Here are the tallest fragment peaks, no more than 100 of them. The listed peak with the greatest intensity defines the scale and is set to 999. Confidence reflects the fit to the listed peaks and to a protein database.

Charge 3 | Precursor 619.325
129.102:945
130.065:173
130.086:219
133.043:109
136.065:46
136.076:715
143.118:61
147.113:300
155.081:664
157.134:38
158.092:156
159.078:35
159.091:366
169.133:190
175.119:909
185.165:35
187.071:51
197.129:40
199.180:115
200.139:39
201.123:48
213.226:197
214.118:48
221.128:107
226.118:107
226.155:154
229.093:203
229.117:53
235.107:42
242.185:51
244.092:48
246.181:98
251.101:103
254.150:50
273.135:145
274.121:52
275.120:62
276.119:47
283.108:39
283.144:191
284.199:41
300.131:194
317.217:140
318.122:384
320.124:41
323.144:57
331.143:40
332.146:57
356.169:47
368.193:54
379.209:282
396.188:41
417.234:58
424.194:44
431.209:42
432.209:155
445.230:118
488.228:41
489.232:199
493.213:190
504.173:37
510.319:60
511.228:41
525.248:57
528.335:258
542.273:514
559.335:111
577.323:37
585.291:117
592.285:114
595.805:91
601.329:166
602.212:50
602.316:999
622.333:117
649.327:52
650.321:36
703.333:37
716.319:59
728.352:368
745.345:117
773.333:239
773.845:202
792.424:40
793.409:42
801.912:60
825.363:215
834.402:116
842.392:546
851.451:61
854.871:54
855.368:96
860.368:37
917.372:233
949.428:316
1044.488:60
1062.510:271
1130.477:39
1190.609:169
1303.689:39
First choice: GPVNNALKIDC[Carbamidomethyl]DLEAVK
Confidence in the match: 0.99
Monoisotopic mass: 1854.9509 Da
Explained intensity: 25%
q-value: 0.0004
Source protein: Uncharacterized protein (DPMN_186670, A0A9D4DQ24)
Position in protein: 44-60
What each peak is:
147.113: y1
246.181: y2
317.217: y3
834.402: y7
949.428: y8
1062.510: y9
1190.609: y10
595.805: y10²⁺
1303.689: y11
801.912: y14²⁺
851.451: y15²⁺
155.081: b2
254.150: b3
368.193: b4
129.102: y1-H2O
130.086: y1-NH3
649.327: b7-NH3
226.155: a3
133.043: imm. C(cam)

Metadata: Sample from Dreissena polymorpha. Digest: trypsin. Measurements were performed with Q Exactive HF as the instrument.